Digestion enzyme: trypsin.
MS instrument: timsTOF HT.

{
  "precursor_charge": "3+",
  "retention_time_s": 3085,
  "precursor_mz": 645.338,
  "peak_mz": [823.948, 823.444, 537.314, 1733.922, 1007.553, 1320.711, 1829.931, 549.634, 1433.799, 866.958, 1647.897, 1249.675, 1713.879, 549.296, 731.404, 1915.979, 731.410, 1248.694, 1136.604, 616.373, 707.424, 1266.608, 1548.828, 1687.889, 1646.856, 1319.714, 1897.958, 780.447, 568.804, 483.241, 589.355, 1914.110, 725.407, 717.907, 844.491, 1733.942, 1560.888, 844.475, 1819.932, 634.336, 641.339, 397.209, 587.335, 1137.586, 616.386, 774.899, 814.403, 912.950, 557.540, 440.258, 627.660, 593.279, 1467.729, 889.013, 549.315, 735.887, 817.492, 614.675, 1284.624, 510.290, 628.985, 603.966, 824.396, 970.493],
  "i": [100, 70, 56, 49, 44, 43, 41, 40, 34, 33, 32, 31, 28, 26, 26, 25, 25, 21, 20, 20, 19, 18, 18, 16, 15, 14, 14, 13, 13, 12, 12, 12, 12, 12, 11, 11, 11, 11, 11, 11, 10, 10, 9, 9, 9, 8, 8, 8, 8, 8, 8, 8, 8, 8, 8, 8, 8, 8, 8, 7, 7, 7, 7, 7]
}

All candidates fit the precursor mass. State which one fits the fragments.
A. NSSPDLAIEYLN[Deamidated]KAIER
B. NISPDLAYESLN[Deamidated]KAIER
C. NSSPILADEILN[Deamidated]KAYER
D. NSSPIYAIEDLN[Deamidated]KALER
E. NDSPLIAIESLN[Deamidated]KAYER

The answer is A. Matched b and y ions stand at 13 for A, 4 for B, 7 for C, 7 for D and 1 for E.

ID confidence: 99%
Marked peaks: 397.209: internal PDLA, 510.290: internal PDLAI, 549.296: y14+++, 549.634: y14+++ isotope, 568.804: y9++, 616.373: y5, 731.404: y6, 823.444: y14++, 823.948: y14++ isotope, 844.491: y7, 866.958: y15++, 1007.553: y8, 1136.604: y9, 1249.675: y10, 1320.711: y11, 1433.799: y12, 1548.828: y13, 1819.932: y16